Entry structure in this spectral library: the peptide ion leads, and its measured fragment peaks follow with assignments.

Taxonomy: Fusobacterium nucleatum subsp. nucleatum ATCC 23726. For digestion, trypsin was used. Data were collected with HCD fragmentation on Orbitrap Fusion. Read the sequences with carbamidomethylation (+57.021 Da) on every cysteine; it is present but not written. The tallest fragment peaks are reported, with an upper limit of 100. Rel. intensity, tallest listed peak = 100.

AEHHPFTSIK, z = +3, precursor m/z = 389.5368
110.071 [100] <imm H>;
115.087 [3];
120.081 [16] <imm F>;
129.066 [3];
129.102 [43] <y1-H2O+>;
130.086 [51] <y1-NH3+>;
136.076 [35];
136.087 [4];
147.113 [46] <y1+>;
149.173 [3];
155.082 [15];
155.093 [3];
156.077 [7];
158.093 [3];
164.082 [2];
166.062 [3];
171.077 [7];
173.092 [34] <a2+>;
173.129 [9];
173.451 [5];
175.119 [21];
186.124 [3];
189.087 [6];
201.087 [6] <b2+>;
202.109 [11];
203.103 [4];
207.113 [3];
214.109 [3];
215.140 [2];
217.134 [30];
221.104 [7];
224.109 [3];
230.078 [8];
231.113 [5];
235.120 [10];
240.135 [2];
245.129 [21];
247.131 [18];
249.099 [12];
249.124 [5];
249.160 [8];
252.099 [3];
257.162 [6];
258.099 [30];
258.145 [4];
260.198 [13] <y2+>;
267.109 [18];
274.188 [3];
275.126 [37];
279.098 [4];
284.136 [3];
284.161 [3];
293.125 [3];
295.104 [3];
300.135 [6];
301.646 [10];
302.125 [3];
303.121 [4];
318.146 [14] <internal-FTS-H2O>;
320.136 [17] <b3-H2O+>;
328.166 [7];
336.156 [5] <internal-FTS>;
338.147 [40] <b3+>;
346.173 [20];
347.230 [13] <y3+>;
358.163 [4];
364.178 [12];
371.172 [3];
371.204 [6];
371.230 [2];
386.158 [18] <internal-EHH-H2O>;
386.241 [2];
393.142 [6];
397.188 [9];
401.686 [3] <b7-H2O++>;
404.169 [13] <internal-EHH>;
415.199 [18];
430.266 [2] <y4-H2O+>;
432.163 [3];
432.258 [3];
433.210 [10] <internal-PFTS>;
447.211 [24] <a4+>;
448.278 [16] <y4+>;
454.267 [2];
468.257 [2];
475.206 [17] <b4+>;
486.233 [3];
503.259 [30];
518.298 [3];
528.282 [3];
534.248 [3];
545.341 [4];
552.256 [3];
577.335 [3] <y5-H2O+>;
595.346 [14] <y5+>;
649.299 [2];
666.322 [35];
674.388 [3] <y6-H2O+>;
692.399 [17] <y6+>;
811.449 [4] <y7-H2O+>
P(correct): 99%

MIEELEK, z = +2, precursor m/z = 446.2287
101.107 [1] <imm K>;
102.055 [10] <imm E>;
104.053 [48] <imm M>;
110.071 [2];
113.071 [1];
120.081 [42];
129.102 [51] <y1-H2O+>;
130.050 [1];
130.086 [24] <y1-NH3+>;
136.076 [3];
141.102 [2];
143.118 [5];
147.113 [38] <y1+>;
148.061 [2];
157.097 [2];
157.134 [5];
158.093 [3];
169.134 [4];
172.116 [59];
173.129 [4];
173.450 [5];
175.119 [4];
183.113 [3];
184.072 [3];
185.128 [2];
185.165 [3];
186.088 [2];
187.145 [2];
195.113 [2];
197.129 [4];
199.181 [1];
200.140 [4];
201.124 [3];
212.067 [2];
213.087 [3];
213.124 [2];
213.160 [2];
215.139 [16] <internal-IE-CO>;
217.098 [7];
217.137 [100] <a2+>;
219.133 [2];
222.124 [3];
225.124 [4] <internal-IE-H2O>;
226.119 [4];
229.093 [5];
231.098 [8] <internal-EE-CO>;
231.112 [1];
233.165 [5];
234.124 [1];
234.145 [2];
240.135 [13];
241.082 [9] <internal-EE-H2O>;
241.118 [2];
243.134 [32] <internal-IE>;
244.129 [2];
245.092 [3];
245.132 [6] <b2+>;
258.145 [35] <y2-H2O+>;
259.093 [35] <internal-EE>;
259.107 [2];
261.157 [7];
262.119 [7];
275.208 [1];
276.156 [27] <y2+>;
288.204 [2];
300.131 [3];
304.162 [2];
305.183 [1];
308.161 [2];
326.172 [5];
353.219 [2];
354.167 [13] <internal-IEE-H2O>;
359.136 [2];
372.177 [32] <internal-IEE>;
374.176 [1] <b3+>;
376.162 [2];
382.161 [2];
389.240 [24] <y3+>;
394.175 [1];
421.716 [1];
426.199 [2];
430.171 [1];
455.215 [1];
457.266 [1];
483.210 [2];
485.261 [3] <internal-IEEL>;
498.304 [2];
500.273 [9] <y4-H2O+>;
501.219 [4] <internal-EELE>;
513.323 [2];
518.283 [14] <y4+>;
528.269 [1];
562.275 [1];
605.315 [1];
611.306 [2];
629.315 [14] <y5-H2O+>;
647.326 [30] <y5+>;
760.409 [15] <y6+>;
775.421 [5];
846.457 [3]
P(correct): 99%

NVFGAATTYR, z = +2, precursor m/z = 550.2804
110.071 [3];
112.087 [3] <imm R-NH3>;
115.087 [3];
120.081 [35] <imm F>;
127.087 [9];
129.102 [22];
130.086 [6];
136.076 [7] <imm Y>;
141.102 [13];
143.118 [8];
147.113 [12];
155.082 [9];
157.109 [4] <y1-H2O+>;
158.093 [7] <y1-NH3+>;
169.097 [17];
173.092 [13];
175.119 [34] <y1+>;
182.129 [8];
183.077 [8];
183.113 [8];
183.149 [3];
186.124 [100] <a2+>;
199.181 [3];
200.103 [3] <internal-GAA>;
200.140 [8];
201.087 [11];
205.097 [5];
207.113 [3];
210.124 [4];
214.119 [19] <b2+>;
215.139 [3];
226.119 [8];
226.155 [8];
228.135 [4];
233.165 [3];
235.108 [3];
254.114 [14];
257.161 [3];
260.198 [7];
261.158 [4];
262.119 [7];
271.177 [5];
276.135 [5] <internal-FGA>;
283.141 [5];
288.204 [4];
302.150 [3];
307.144 [4];
311.136 [10];
321.156 [6] <y2-NH3+>;
329.146 [3];
339.240 [3];
357.193 [3];
358.174 [3];
361.188 [4] <b3+>;
375.201 [4];
385.220 [5];
396.225 [4];
402.247 [28];
422.205 [4] <y3-NH3+>;
439.231 [4] <y3+>;
444.294 [38];
444.756 [4];
488.298 [5];
493.283 [13];
518.283 [3];
538.263 [3];
540.279 [8] <y4+>;
542.310 [3];
542.800 [14];
559.321 [15];
609.301 [4];
611.314 [14] <y5+>;
614.326 [5];
628.394 [3];
647.327 [5];
660.369 [63];
682.352 [9] <y6+>;
700.379 [19];
726.369 [3];
739.375 [50] <y7+>;
760.410 [18];
773.453 [8];
814.422 [6];
830.475 [25];
839.452 [5];
842.417 [5];
868.434 [3] <y8-H2O+>;
869.425 [4];
870.455 [3];
874.481 [5];
875.450 [3];
886.443 [86] <y8+>;
888.506 [8];
899.513 [5];
901.512 [22];
927.507 [3];
945.516 [8];
985.554 [4];
995.495 [9];
1042.569 [4]
P(correct): 99%